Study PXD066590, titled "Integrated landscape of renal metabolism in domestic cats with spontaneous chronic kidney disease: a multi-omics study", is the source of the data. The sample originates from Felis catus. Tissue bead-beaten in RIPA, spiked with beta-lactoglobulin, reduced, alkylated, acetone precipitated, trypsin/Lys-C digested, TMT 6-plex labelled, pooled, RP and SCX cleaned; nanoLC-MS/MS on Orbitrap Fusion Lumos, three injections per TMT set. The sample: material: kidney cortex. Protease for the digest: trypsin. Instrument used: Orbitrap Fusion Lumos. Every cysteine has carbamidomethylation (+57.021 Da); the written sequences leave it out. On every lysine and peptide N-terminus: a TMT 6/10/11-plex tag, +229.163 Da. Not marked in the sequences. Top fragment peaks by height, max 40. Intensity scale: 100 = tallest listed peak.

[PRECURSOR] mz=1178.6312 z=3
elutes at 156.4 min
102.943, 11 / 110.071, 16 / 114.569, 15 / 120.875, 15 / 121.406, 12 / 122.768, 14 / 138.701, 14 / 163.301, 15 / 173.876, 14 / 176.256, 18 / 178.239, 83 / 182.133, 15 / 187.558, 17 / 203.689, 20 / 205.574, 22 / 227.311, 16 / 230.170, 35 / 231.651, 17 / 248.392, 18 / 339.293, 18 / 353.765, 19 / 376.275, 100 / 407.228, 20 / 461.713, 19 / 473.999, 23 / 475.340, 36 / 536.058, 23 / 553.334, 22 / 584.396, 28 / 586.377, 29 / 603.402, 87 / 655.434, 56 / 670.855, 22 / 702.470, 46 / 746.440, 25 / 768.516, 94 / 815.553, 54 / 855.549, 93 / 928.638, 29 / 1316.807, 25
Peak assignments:
- intact tag, 230.17
- y1, 376.28
- y2, 475.34
- b4, 584.40
- y3-NH3, 586.38
- y3, 603.40
- b5, 655.43
- y4, 702.47
- b6, 768.52
- y5, 815.55
- b7, 855.55
- y6, 928.64
- y9, 1316.81
Possible identities:
1. LGALALSPEGSTSLDQDM[Oxidation]EGPYQLLVQVK (confidence 90%)
Chemical formula: C150[13C]8H259N35[15N]2O51S; Precursor mass error: -0.6 ppm; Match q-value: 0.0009; Precursor neutral mass: 3532.872 Da